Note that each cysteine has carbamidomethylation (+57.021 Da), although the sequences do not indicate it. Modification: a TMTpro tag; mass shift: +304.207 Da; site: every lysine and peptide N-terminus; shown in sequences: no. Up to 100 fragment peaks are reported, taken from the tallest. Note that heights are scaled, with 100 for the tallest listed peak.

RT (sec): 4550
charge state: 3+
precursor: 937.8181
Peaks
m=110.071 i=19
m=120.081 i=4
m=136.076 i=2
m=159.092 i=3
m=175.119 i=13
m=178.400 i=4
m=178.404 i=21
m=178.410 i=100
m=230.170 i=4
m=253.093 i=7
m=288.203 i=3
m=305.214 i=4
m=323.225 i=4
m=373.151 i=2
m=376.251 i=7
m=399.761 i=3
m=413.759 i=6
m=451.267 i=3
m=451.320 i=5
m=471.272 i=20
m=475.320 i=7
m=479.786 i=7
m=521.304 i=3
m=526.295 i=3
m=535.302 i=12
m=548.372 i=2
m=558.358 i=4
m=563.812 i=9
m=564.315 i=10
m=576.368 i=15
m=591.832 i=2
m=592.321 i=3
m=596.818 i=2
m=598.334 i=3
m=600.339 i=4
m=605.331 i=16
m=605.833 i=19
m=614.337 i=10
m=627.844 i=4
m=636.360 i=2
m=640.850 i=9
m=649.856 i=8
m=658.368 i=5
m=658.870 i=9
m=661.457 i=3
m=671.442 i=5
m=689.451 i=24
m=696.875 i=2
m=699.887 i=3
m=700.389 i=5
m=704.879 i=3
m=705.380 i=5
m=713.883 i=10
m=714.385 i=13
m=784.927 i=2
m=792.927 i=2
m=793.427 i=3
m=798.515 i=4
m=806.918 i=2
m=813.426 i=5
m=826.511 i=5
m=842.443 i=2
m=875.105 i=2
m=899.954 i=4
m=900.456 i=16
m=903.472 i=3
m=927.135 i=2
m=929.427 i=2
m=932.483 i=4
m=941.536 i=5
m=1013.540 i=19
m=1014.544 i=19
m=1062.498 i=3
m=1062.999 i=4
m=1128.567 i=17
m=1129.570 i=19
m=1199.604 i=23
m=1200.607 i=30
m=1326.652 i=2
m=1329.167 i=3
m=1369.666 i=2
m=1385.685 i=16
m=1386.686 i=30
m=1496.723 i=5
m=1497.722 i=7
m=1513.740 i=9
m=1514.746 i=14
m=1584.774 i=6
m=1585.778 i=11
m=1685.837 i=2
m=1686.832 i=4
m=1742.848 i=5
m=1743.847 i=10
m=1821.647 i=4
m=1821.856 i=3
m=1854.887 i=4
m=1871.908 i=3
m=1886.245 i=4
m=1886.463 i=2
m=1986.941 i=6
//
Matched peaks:
175.119 → y1 +R
288.203 → y2 +L
451.267 → y3 +Y
598.334 → y4 +F
813.426 → y6 +SQ
900.456 → y7 +S
1013.540 → y8 +L
1128.567 → y9 +D
1199.604 → y10 +A
1385.685 → y11 +W
1513.740 → y12 +Q
1584.774 → y13 +A
1685.837 → y14 +T
1742.848 → y15 +G
376.251 → b1 +A
475.320 → b2 +V
576.368 → b3 +T
689.451 → b4 +L
826.511 → b5 +H
413.759 → b5(2+)
941.536 → b6 +D
471.272 → b6(2+)
535.302 → b7(2+) +Q
563.812 → b8(2+) +G
614.337 → b9(2+) +T
649.856 → b10(2+) +A
713.883 → b11(2+) +Q
806.918 → b12(2+) +W
842.443 → b13(2+) +A
899.954 → b14(2+) +D
1496.723 → y12-17
558.358 → b3-18
671.442 → b4-18
526.295 → b7-18(2+)
605.331 → b9-18(2+)
640.850 → b10-18(2+)
704.879 → b11-18(2+)
548.372 → a3
661.457 → a4
798.515 → a5
253.093 → int(HD)
373.151 → int(WAD)
110.071 → H immonium
120.081 → F immonium
136.076 → Y immonium
159.092 → W immonium
305.214 → tag ion
564.315 → b8(2+) iso1
605.833 → b9-18(2+) iso1
705.380 → b11-18(2+) iso1
714.385 → b11(2+) iso1
1014.544 → y8 iso1
1129.570 → y9 iso1
1200.607 → y10 iso1
1497.722 → y12-17 iso1
1514.746 → y12 iso1
1585.778 → y13 iso1
1686.832 → y14 iso1
Possible peptides:
  AVTLHDQGTAQWADLSSQFYLR | 99%
Calculated monoisotopic mass: 2810.4312 Da; Precursor error: +0.4 ppm; Matched intensity: 65%; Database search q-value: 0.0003; Protein: Ubiquitin-like modifier-activating enzyme 1 (UBA1, P22314); Species: Homo sapiens; Order taken from the database: S17-Q18

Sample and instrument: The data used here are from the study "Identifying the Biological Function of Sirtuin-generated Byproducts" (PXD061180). The sample comes from Homo sapiens. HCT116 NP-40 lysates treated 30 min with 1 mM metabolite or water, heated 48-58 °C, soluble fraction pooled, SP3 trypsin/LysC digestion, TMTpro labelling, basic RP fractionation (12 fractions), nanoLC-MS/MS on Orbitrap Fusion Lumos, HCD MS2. Experimental condition: strain: HCT116; material: cell lysate; extract: soluble fraction after 48-58 °C heat gradient; multiplexed treatments: water control, O-acetyl-ADP-ribose, ADP-ribose, nicotinamide, NAD, AMP (1 mM each). For digestion, trypsin was used. The measurements used Orbitrap Fusion Lumos as the mass spectrometer and HCD for fragmentation.